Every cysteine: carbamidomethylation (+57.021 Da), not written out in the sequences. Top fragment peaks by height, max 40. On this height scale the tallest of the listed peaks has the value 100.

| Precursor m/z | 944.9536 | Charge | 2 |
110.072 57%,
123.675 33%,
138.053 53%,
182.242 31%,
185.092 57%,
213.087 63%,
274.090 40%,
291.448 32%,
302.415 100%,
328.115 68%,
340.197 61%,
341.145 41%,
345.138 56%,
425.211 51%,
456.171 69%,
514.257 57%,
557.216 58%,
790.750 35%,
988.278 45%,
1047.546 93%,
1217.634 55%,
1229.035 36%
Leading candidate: DPDQTDGLGLSYLSSHIA
ID confidence: 90%
Could also be: none
PTMs: none
Precursor mass error: +4.0 ppm
Cleavages seen: 8 of 17
Taxon: Homo sapiens
Neutral mass: 1887.893 Da
Peak labels: 110.072 immonium H, 185.092 a2, 213.087 b2, 328.115 b3, 340.197 y3, 341.145 int. PDQ, 345.138 int. DQT, 425.211 int. LSSH, 456.171 b4, 514.257 y5, 557.216 b5, 1047.546 y10, 1217.634 y12

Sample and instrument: The biological material was derived from Homo sapiens. Experimental condition: material: synovial fluid; clinical group: knee osteoarthritis. For digestion, trypsin was used. Instrument and fragmentation method: Q Exactive HF-X, HCD.